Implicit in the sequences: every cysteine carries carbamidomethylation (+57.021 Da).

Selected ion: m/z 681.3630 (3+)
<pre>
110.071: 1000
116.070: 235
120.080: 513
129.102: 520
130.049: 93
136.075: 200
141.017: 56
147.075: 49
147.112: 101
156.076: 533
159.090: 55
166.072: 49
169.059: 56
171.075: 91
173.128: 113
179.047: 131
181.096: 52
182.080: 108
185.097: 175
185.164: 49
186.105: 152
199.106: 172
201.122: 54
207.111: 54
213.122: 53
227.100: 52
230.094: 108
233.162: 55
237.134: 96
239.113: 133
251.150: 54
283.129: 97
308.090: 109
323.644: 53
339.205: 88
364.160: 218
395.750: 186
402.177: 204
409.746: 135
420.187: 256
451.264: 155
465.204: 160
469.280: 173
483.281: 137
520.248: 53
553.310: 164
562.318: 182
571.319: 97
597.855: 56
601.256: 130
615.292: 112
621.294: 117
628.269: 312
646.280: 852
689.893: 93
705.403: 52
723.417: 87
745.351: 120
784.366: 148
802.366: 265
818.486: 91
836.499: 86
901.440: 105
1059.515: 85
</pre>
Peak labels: 182.080 is y1; 283.129 is y2; 420.187 is y3; 646.280 is y5; 323.644 is y5 2+; 745.351 is y6; 802.366 is y7; 901.440 is y8; 1059.515 is y10; 723.417 is b6; 836.499 is b7; 571.319 is b10 2+; 402.177 is y3-H2O; 628.269 is y5-H2O; 784.366 is y7-H2O; 469.280 is b4-H2O; 705.403 is b6-H2O; 818.486 is b7-H2O; 409.746 is b7-H2O 2+; 483.281 is b8-H2O 2+; 562.318 is b10-H2O 2+; 689.893 is b13-H2O 2+; 173.128 is internal-TV-CO; 199.106 is internal-PE-CO; 201.122 is internal-TV; 227.100 is internal-PE; 237.134 is internal-HV; 239.113 is internal-HT; 364.160 is internal-PEH; 110.071 is imm(H); 120.080 is imm(F); 136.075 is imm(Y)
Plausible peptides:
* ETKKHVLFGTVGVPEHTY	99%
Modifications: none; Theoretical neutral mass: 2041.0633 Da; Matched intensity: 61%; Cleavages seen: 10 of 17; Source protein: Thy-1 membrane glycoprotein (THY1, P04216); Taxon: Homo sapiens; Measured neutral mass: 2041.067 Da; Residues whose order the peaks leave open: E1-V6, G9-T10, P14-E15

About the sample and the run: Source organism: Homo sapiens. Experimental condition: material: urine; clinical group: healthy; extract: endogenous peptide fraction (ultrafiltrate); fraction: fraction 7-9; method: LC-MS/MS, Q Exactive. Fragmentation was carried out by HCD.